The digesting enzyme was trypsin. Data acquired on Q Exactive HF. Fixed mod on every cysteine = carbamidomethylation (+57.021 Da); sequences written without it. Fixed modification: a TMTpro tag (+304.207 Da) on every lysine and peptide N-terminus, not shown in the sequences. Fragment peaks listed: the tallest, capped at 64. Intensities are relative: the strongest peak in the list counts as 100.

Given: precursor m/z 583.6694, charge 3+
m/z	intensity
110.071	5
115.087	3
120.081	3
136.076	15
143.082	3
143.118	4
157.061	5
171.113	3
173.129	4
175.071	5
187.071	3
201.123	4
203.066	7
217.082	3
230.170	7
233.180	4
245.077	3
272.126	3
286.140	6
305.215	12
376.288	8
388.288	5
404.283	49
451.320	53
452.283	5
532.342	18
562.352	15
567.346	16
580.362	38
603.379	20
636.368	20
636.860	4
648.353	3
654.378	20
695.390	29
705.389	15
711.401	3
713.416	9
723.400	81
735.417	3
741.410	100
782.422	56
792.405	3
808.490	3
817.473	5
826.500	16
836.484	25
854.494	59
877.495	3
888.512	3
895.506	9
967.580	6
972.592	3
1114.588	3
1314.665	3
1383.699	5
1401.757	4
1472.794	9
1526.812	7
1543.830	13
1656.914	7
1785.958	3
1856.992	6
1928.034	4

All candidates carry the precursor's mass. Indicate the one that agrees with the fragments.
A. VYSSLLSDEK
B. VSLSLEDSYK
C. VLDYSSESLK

Answer: A (VYSSLLSDEK).

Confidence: 0.99
Fragment annotation: 136.076 (imm(Y)), 157.061 (int(SS-H2O)), 173.129 (int(SL-CO)), 175.071 (int(SS)), 201.123 (int(SL)), 203.066 (int(SD)), 217.082 (int(DE-CO)), 245.077 (int(DE)), 305.215 (cleaved tag), 376.288 (a1), 404.283 (b1), 451.320 (y1), 562.352 (y2-H2O), 567.346 (b2), 580.362 (y2), 636.368 (b3-H2O), 654.378 (b3), 695.390 (y3), 713.416 (a4), 723.400 (b4-H2O), 741.410 (b4), 782.422 (y4), 826.500 (a5), 836.484 (b5-H2O), 854.494 (b5), 877.495 (y5-H2O), 895.506 (y5), 967.580 (b6)